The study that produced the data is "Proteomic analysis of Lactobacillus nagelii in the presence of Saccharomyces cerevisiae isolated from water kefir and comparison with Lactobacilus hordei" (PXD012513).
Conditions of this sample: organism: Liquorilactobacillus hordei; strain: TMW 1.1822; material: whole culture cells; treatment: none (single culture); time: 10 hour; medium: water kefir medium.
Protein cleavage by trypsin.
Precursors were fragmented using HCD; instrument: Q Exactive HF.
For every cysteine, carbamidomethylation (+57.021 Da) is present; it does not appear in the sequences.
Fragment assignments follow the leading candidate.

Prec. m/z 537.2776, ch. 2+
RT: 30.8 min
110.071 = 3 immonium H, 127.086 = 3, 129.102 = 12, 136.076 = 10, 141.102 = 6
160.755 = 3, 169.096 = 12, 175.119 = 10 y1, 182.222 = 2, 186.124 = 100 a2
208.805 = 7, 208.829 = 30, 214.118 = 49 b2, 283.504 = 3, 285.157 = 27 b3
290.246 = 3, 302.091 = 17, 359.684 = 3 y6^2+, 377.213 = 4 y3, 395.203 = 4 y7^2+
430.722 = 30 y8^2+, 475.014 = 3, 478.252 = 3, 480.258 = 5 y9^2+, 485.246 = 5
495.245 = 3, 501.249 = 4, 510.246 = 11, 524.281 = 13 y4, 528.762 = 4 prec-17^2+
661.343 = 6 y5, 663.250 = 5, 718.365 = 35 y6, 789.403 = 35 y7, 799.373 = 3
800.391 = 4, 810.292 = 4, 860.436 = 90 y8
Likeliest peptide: NVAAGHFTTR
Chance of being right: 0.99
Mods: none; Intensity explained: 73%; From protein: Phosphoribosylaminoimidazole-succinocarboxamide synthase (purC, A0A3Q8C907); Protein positions: 93-102; Species: Liquorilactobacillus hordei; Order taken from the database: none